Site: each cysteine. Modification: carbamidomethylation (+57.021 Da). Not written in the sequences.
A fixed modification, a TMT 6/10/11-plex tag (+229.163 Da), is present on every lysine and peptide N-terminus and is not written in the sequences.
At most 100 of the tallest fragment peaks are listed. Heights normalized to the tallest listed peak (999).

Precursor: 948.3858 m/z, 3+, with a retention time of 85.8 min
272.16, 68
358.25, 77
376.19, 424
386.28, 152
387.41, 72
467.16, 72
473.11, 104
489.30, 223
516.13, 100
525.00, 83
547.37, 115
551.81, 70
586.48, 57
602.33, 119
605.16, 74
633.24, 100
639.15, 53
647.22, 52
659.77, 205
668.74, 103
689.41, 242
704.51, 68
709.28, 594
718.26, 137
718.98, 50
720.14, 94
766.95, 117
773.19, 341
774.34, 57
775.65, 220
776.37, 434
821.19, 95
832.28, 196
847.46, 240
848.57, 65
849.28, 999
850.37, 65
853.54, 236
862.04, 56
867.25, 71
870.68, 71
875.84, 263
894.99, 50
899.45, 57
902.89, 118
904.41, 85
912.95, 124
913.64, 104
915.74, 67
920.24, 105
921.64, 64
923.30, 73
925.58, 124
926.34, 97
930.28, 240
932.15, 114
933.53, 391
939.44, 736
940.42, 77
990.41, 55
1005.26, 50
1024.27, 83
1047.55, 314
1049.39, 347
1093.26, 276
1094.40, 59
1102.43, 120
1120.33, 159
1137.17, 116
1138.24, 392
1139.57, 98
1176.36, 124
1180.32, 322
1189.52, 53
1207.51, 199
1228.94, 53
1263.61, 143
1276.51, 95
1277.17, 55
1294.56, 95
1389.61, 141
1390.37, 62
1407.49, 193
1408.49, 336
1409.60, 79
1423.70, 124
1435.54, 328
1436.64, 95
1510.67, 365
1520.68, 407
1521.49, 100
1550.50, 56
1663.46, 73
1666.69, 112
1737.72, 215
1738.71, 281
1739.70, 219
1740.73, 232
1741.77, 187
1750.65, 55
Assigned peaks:
- 272.16: y2+
- 467.16: y7++
- 647.22: y10++
- 668.74: b9++
- 709.28: b10-H2O++
- 718.26: b10++
- 766.95: b11-H2O++
- 773.19: y6+
- 774.34: y6+ isotope
- 775.65: b11++
- 832.28: b12++
- 853.54: y14++
- 875.84: b13++
- 1024.27: b6+
- 1093.26: y8+
- 1094.40: y8+ isotope
- 1120.33: b7-H2O+
- 1138.24: b7+
- 1180.32: y9+
- 1228.94: b18++
- 1408.49: y11+
- 1409.60: y11+ isotope
- 1435.54: b10+
- 1436.64: b10+ isotope
- 1550.50: b11+
- 1750.65: b13+
Peptide candidates:
* MVCDCENPTVDLSCCPECDPR | very high
Molecular formula: C108[13C]4H180N31[15N]O42S6
Calculated mass: 2842.1362 Da
Backbone bonds with an ion: 11 of 20
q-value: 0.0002
Protein's organism: Mus musculus
Observed mass: 2842.136 Da

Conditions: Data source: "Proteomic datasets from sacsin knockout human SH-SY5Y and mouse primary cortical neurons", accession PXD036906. The biological source of the sample is Mus musculus. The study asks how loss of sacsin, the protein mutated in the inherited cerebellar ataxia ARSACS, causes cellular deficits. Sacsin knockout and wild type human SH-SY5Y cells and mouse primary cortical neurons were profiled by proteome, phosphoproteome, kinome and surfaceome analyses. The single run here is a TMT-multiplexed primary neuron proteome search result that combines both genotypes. Protein digestion was performed with trypsin. Ion dissociation was performed by CID. MS2 resolution: low (0.5 m/z tolerance).